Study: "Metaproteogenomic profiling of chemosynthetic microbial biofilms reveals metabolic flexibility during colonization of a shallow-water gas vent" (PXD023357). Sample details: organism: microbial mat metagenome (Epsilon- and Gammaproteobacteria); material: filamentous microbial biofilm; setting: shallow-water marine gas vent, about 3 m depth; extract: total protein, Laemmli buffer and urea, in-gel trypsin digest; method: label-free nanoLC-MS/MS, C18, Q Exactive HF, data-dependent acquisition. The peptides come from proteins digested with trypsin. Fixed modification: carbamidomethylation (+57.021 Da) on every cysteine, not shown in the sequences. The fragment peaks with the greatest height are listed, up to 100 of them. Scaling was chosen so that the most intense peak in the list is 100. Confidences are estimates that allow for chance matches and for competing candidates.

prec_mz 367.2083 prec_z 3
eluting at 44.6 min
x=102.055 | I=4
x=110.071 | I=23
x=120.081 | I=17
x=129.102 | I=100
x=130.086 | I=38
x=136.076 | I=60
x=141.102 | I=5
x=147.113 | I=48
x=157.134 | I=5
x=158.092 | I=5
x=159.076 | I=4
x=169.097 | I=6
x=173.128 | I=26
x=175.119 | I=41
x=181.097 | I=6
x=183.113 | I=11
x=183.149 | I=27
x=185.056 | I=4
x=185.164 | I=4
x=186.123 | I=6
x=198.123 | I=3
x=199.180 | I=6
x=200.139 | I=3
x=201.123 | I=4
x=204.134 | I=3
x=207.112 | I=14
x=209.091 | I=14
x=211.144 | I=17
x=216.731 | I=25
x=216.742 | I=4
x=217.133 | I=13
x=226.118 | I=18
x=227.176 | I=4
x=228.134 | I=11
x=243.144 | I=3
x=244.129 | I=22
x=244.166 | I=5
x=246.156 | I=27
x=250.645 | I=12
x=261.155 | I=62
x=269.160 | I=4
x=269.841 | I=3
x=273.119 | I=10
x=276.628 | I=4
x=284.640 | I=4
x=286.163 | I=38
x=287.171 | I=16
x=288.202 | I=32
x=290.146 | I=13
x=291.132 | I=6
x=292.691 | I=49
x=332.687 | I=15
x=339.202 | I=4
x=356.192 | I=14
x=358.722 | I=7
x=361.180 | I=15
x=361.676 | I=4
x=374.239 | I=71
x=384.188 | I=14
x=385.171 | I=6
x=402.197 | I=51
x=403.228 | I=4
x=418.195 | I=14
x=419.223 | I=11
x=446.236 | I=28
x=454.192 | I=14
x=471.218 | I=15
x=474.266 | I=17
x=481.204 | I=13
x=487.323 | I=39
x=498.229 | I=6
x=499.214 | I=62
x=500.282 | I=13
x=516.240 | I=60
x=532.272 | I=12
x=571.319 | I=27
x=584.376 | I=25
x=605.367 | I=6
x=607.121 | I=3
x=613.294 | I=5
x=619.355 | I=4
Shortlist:
* KGTDNPIINK (0.75)
* KGTDNPILNK (0.25)
Fragment ions (top candidate): y(1) (147.113), y(2) (261.155), y(3) (374.239), y(4) (487.323), y(4)(2+) (244.166), y(5) (584.376), y(5)(2+) (292.691), b(2) (186.123), b(3) (287.171), b(4) (402.197), b(5) (516.240), b(6) (613.294), y(1)-18 (129.102), y(1)-17 (130.086), y(2)-18 (243.144), y(2)-17 (244.129), b(2)-17 (169.097), b(3)-18 (269.160), b(4)-18 (384.188), b(4)-17 (385.171), b(5)-18 (498.229), b(5)-17 (499.214), int. GT (159.076), int. PI-28 (183.149), int. II-28 (199.180), int. IN-28 (200.139), int. PI (211.144), int. II (227.176), int. IN (228.134)